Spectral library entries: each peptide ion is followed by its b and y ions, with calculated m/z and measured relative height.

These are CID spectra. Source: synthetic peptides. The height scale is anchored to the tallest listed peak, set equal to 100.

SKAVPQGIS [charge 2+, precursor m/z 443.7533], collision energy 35
(216.134, 3) b2
(287.171, 1) b3
(386.240, 92) b4
(391.232, 40) b8²⁺
(400.237, 1) y8²⁺
(483.293, 1) b5
(501.267, 100) y5
(600.335, 2) y6
(611.351, 3) b6
(668.373, 2) b7
(671.372, 4) y7
(781.457, 7) b8

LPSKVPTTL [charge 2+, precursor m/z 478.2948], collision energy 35
(211.144, 7) b2
(233.150, 4) y2
(412.747, 11) b8²⁺
(421.753, 100) y8²⁺
(426.271, 2) b4
(431.250, 12) y4
(525.340, 9) b5
(530.318, 2) y5
(658.413, 2) y6
(723.440, 4) b7
(745.445, 21) y7
(824.488, 4) b8
(842.498, 8) y8

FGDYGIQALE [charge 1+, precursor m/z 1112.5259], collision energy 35
(460.240, 6) y4
(483.187, 5) b4
(540.209, 2) b5
(573.324, 2) y5
(630.346, 4) y6
(653.293, 8) b6
(781.352, 23) b7
(793.409, 13) y7
(852.389, 48) b8
(908.436, 4) y8
(965.457, 100) y9

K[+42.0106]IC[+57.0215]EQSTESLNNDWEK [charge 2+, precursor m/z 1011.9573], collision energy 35
(284.197, 3) b2
(444.228, 20) b3
(462.235, 24) y3
(503.235, 1) y8²⁺
(573.270, 20) b4
(577.262, 21) y4
(609.787, 1) b10²⁺
(666.809, 1) b11²⁺
(691.305, 40) y5
(701.329, 33) b5
(723.830, 2) b12²⁺
(725.826, 2) y12²⁺
(788.361, 27) b6
(790.347, 2) y13²⁺
(805.348, 100) y6
(870.362, 48) y14²⁺
(874.383, 2) b14²⁺
(889.408, 16) b7
(918.432, 35) y7
(926.905, 3) y15²⁺
(938.905, 2) b15²⁺
(1005.464, 53) y8
(1018.451, 8) b8
(1105.483, 16) b9
(1134.506, 38) y9
(1218.567, 24) b10
(1235.554, 38) y10
(1322.586, 73) y11
(1332.610, 13) b11
(1446.653, 10) b12
(1450.645, 24) y12
(1561.680, 22) b13
(1579.687, 20) y13
(1739.718, 32) y14
(1747.759, 5) b14
(1876.802, 4) b15

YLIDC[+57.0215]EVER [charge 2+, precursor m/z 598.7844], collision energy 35
(175.119, 1) y1
(277.155, 42) b2
(304.162, 6) y2
(346.655, 1) y5²⁺
(390.239, 8) b3
(403.230, 4) y3
(460.711, 17) y7²⁺
(505.266, 8) b4
(517.253, 4) y8²⁺
(532.273, 5) y4
(665.296, 2) b5
(692.303, 21) y5
(794.339, 2) b6
(807.330, 66) y6
(893.407, 3) b7
(920.414, 100) y7
(1022.450, 3) b8
(1033.498, 3) y8

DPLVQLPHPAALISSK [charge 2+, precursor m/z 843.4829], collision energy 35
(321.177, 2) y3
(326.171, 8) b3
(425.239, 8) b4
(434.261, 2) y4
(547.345, 2) y5
(553.298, 8) b5
(618.382, 1) y6
(631.367, 3) y12²⁺
(666.382, 37) b6
(680.901, 11) y13²⁺
(737.443, 8) y14²⁺
(786.472, 100) y8
(900.494, 4) b8
(923.531, 3) y9
(1020.584, 85) y10
(1068.584, 2) b10
(1133.668, 19) y11
(1139.621, 3) b11
(1252.705, 2) b12
(1261.726, 18) y12
(1360.795, 4) y13
(1365.789, 5) b13